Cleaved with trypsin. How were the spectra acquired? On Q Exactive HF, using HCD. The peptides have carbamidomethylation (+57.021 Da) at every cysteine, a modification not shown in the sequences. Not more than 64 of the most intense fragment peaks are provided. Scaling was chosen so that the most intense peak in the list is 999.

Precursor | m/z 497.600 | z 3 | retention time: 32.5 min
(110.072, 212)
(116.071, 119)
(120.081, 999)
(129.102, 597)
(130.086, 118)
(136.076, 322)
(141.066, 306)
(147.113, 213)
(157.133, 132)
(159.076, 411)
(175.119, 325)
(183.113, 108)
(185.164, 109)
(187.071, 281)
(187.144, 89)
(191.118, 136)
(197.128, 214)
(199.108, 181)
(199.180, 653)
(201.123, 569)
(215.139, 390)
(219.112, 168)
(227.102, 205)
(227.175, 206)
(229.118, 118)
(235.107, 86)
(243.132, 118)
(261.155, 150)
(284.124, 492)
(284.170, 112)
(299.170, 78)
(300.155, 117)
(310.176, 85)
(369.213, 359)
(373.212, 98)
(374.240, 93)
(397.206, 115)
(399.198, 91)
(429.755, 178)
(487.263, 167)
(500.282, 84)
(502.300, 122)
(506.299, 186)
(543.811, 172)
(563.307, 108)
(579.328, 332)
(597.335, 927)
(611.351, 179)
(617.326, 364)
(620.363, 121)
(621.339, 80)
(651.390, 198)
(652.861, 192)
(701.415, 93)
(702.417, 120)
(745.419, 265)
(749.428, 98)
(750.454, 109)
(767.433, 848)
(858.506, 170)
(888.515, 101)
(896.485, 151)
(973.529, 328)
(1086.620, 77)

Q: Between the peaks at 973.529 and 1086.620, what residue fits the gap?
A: Here the gap is 113.091, a match for leucine or isoleucine (L/I) with its residue mass of 113.084.

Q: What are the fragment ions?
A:
175.12	y1 +R
502.30	y4 +EVV
617.33	y5 +D
745.42	y6 +K
373.21	y6^2
858.51	y7 +L
429.76	y7^2
973.53	y8 +D
487.26	y8^2
1086.62	y9 +I
543.81	y9^2
579.33	y10^2 +A
652.86	y11^2 +F
187.07	b2 +GE
300.16	y5-18^2
159.08	a2
120.08	Imm-F

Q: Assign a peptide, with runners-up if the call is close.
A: {"GEFAIDLKDEVVR": "99%"}

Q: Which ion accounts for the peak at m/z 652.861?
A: At m/z 652.861: y11^2, corresponding to the last 11 residues (FAIDLKDEVVR), charge 2+.

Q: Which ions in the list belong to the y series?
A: y1, y4, y5, y6, y7, y8, y9, y10 and y11.

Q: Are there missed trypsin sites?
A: Cleavage was missed after K8, for a total of 1.